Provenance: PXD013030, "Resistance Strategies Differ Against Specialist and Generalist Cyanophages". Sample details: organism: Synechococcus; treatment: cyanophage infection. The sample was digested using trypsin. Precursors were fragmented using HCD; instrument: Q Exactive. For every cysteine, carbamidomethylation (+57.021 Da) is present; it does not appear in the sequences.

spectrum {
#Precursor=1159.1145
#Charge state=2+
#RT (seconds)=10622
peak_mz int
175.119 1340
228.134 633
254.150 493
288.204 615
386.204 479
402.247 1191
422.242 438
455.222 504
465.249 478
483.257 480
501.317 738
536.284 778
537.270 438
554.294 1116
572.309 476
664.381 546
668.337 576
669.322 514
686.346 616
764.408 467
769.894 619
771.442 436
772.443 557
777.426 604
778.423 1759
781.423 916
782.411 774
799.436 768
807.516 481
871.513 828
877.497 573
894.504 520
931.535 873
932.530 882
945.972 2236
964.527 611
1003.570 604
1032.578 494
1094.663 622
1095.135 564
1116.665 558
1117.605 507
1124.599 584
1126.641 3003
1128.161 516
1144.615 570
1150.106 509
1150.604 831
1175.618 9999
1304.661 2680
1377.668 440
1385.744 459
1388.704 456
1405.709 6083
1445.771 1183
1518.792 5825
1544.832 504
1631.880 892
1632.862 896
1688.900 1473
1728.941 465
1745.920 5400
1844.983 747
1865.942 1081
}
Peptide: ASINSVGGIITEPNSVNYVNLR
ID confidence: secure
Lower-ranked matches: none in contention
Modifications: none
Monoisotopic mass: 2316.2074 Da
Error: +3.1 ppm
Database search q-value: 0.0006
Measured neutral mass: 2316.214 Da
Order taken from the database: A1-N4, P13-N14
Ion assignments: {"175.119": "y1", "288.204": "y2", "402.247": "y3", "501.317": "y4", "664.381": "y5", "778.423": "y6", "877.497": "y7", "964.527": "y8", "1175.618": "y10", "1304.661": "y11", "1405.709": "y12", "1518.792": "y13", "1631.880": "y14", "1688.900": "y15", "1745.920": "y16", "1844.983": "y17", "386.204": "b4", "572.309": "b6", "686.346": "b8", "799.436": "b9", "254.150": "b3-H2O", "455.222": "b5-H2O", "554.294": "b6-H2O", "668.337": "b8-H2O", "669.322": "b8-NH3", "781.423": "b9-H2O", "782.411": "b9-NH3", "894.504": "b10-H2O", "1124.599": "b12-H2O", "771.442": "a9", "1150.106": "parent-H2O++", "1150.604": "parent-NH3++", "228.134": "internal-IN"}